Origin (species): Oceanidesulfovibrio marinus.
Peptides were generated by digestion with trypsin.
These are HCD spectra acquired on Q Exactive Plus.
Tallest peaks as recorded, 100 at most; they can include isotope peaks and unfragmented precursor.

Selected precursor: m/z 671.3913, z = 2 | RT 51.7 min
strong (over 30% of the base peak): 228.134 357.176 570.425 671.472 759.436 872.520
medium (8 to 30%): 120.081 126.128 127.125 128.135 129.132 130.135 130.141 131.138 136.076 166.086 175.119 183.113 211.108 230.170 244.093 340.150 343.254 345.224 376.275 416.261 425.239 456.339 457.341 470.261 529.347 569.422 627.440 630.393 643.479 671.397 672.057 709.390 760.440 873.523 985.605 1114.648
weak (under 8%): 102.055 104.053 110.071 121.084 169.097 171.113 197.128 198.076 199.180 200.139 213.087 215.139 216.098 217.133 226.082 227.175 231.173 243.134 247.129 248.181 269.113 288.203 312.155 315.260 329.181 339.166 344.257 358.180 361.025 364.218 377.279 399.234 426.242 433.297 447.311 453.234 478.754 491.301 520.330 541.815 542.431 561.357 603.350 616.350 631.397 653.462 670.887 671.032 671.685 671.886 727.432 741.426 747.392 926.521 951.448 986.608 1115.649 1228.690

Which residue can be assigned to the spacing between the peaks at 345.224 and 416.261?
The spacing of 71.037 matches alanine (A), whose residue mass is 71.037.

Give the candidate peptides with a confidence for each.
INELLETLAGLR
How sure: confident

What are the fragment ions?
102.055: imm E; 126.128: reporter; 127.125: reporter; 128.135: reporter; 129.132: reporter; 130.135: reporter; 130.141: reporter; 131.138: reporter; 171.113: int. GL; 175.119: y1+; 197.128: int. TL-H2O; 199.180: int. LL-CO; 200.139: a2+; 211.108: b2-NH3+; 215.139: int. TL; 216.098: int. NE-CO; 226.082: int. NE-H2O; 227.175: int. LL; 228.134: b2+; 243.134: int. EL; 244.093: int. NE; 288.203: y2+; 329.181: a3+; 339.166: b3-H2O+; 340.150: b3-NH3+; 345.224: y3+; 357.176: b3+; 358.180: b3+ iso1; 399.234: y4-NH3+; 416.261: y4+; 453.234: b4-NH3+; 470.261: b4+; 529.347: y5+; 630.393: y6+; 631.397: y6+ iso1; 741.426: y7-H2O+; 759.436: y7+; 760.440: y7+ iso1; 872.520: y8+; 873.523: y8+ iso1; 926.521: b8+; 985.605: y9+; 986.608: y9+ iso1; 1114.648: y10+; 1115.649: y10+ iso1; 1228.690: y11+

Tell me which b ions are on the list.
b2, b3, b4 and b8.

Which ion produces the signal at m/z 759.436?
Ion: y7+. m/z: 759.436. Corresponds to the last 7 residues (ETLAGLR), charge 1+.

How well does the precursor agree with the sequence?
The theoretical m/z is 671.3905, which gives an error of +1.3 ppm.